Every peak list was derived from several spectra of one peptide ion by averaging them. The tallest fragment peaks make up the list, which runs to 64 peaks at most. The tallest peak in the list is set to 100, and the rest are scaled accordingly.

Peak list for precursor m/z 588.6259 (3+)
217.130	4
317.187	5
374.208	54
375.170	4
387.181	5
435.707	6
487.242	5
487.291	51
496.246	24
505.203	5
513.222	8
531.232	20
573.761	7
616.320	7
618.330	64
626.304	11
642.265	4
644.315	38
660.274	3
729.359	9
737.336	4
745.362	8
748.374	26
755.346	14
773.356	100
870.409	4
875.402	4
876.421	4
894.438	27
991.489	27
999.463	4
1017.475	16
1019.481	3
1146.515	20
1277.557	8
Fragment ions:
317.187 y3 +AAR
374.208 y4 +G
487.291 y5 +I
618.330 y6 +M
894.438 y8 +FE
991.489 y9 +P
496.246 y9 2+
531.232 b5
644.315 b6 +I
773.356 b7 +E
387.181 b7 2+
870.409 b8 +P
435.707 b8 2+
1017.475 b9 +F
1146.515 b10 +E
573.761 b10 2+
1277.557 b11 +M
729.359 y7-H2O
876.421 y8-H2O
487.242 y9-H2O 2+
513.222 b5-H2O
626.304 b6-H2O
755.346 b7-H2O
999.463 b9-H2O
616.320 a6
745.362 a7
505.203 internal PFEM
Assignment: KEDGTIEPFEMIGAAR
Reliability: almost certain, 99%
Chemical formula: C76H122N20O26S; Calculated monoisotopic mass: 1762.8560 Da; Intensity explained: 91%

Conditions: Sample species: Zea mays. Fragmentation type: CID.